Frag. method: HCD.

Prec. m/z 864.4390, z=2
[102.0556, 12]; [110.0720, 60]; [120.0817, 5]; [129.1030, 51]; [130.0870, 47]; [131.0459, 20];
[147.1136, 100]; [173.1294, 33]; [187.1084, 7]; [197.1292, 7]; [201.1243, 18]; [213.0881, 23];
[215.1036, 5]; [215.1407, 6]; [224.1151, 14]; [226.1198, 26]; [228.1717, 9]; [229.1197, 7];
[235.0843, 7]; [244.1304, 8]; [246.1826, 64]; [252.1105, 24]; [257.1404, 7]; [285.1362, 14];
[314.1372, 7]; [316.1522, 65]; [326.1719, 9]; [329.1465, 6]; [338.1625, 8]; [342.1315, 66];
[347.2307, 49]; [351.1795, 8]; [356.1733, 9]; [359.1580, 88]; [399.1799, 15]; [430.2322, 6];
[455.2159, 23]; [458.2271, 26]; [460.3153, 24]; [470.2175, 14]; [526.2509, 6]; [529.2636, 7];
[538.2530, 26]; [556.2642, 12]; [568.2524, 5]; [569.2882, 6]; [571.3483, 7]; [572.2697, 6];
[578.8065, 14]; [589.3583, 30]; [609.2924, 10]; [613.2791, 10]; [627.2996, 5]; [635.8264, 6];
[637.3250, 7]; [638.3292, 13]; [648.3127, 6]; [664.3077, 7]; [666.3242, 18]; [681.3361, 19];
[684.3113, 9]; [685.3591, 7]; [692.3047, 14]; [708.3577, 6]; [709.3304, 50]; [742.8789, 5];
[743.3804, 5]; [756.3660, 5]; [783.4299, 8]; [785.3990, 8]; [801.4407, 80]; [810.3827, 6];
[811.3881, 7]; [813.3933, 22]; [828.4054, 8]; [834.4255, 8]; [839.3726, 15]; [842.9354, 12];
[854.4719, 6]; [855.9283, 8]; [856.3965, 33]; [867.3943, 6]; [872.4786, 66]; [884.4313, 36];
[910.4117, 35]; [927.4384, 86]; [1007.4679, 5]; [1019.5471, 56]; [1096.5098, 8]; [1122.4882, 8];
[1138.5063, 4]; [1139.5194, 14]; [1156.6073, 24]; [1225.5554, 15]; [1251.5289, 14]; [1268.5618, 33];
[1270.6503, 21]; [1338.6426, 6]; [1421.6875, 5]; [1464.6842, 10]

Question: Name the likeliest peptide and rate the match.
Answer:
1) (+43.01)-SLDVNHFAPDELTVK (0.99)

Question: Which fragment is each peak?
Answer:
147.1136	y1 +K
246.1826	y2 +V
347.2307	y3 +T
460.3153	y4 +L
589.3583	y5 +E
801.4407	y7 +PD
872.4786	y8 +A
1019.5471	y9 +F
1156.6073	y10 +H
578.8065	y10++
1270.6503	y11 +N
635.8264	y11++
685.3591	y12++ +V
742.8789	y13++ +D
131.0459	b1 +(+43.01)-S
244.1304	b2 +L
359.1580	b3 +D
458.2271	b4 +V
572.2697	b5 +N
709.3304	b6 +H
856.3965	b7 +F
927.4384	b8 +A
1139.5194	b10 +PD
1268.5618	b11 +E
129.1030	y1-H2O
130.0870	y1-NH3
228.1717	y2-H2O
571.3483	y5-H2O
783.4299	y7-H2O
854.4719	y8-H2O
226.1198	b2-H2O
692.3047	b6-NH3
839.3726	b7-NH3
910.4117	b8-NH3
455.2159	b8-H2O++
1007.4679	b9-NH3
1122.4882	b10-NH3
1251.5289	b11-NH3
1464.6842	b13-H2O
430.2322	a4
681.3361	a6
828.4054	a7
855.9283	prec-NH3++
173.1294	TV-CO internal
187.1084	DV-CO internal
197.1292	LT-H2O internal
201.1243	TV internal
213.0881	PD internal
215.1036	DV internal
215.1407	LT internal
224.1151	NH-CO internal
229.1197	LD internal
252.1105	NH internal
257.1404	HF-CO internal
285.1362	HF internal
329.1465	DVN internal
342.1315	PDE internal
351.1795	VNH internal
356.1733	HFA internal
399.1799	NHF internal
470.2175	NHFA internal
556.2642	PDELT internal
102.0556	imm(E)
110.0720	imm(H)
120.0817	imm(F)
743.3804	y13++ isotope

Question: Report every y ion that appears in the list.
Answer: y1, y2, y3, y4, y5, y7, y8, y9, y10, y11, y12 and y13.